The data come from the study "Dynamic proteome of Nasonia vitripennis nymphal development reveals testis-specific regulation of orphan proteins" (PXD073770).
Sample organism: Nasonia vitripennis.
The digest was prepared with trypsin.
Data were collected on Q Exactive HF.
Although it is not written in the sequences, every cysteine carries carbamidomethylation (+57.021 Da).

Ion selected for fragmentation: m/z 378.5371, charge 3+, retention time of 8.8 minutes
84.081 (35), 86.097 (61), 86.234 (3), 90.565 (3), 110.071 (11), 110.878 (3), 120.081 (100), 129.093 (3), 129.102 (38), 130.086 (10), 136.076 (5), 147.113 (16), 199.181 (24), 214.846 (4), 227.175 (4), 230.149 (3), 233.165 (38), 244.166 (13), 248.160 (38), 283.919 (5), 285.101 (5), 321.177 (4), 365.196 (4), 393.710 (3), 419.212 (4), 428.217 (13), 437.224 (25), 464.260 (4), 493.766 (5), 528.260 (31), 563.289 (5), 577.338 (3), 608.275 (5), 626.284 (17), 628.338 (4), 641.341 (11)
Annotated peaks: 147.113 is y1, 248.160 is y2, 628.338 is y5, 365.196 is y6(2+), 393.710 is y7(2+), 437.224 is y8(2+), 493.766 is y9(2+), 129.102 is y1-H2O, 130.086 is y1-NH3, 230.149 is y2-H2O, 428.217 is y8-H2O(2+), 233.165 is a2, 84.081 is Imm-K-NH3, 86.097 is Imm-L/I, 110.071 is Imm-H, 120.081 is Imm-F
Likeliest peptide: FLSGTHKDTK
Estimated probability: 0.99
Mods: none; Molecular formula: C50H80N14O16; Theoretical neutral mass: 1132.5877 Da; Precursor mass error: +1.6 ppm; Matched intensity: 72%; Bond coverage: 7 of 9; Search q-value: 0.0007; Organism: Nasonia vitripennis; Neutral mass: 1132.589 Da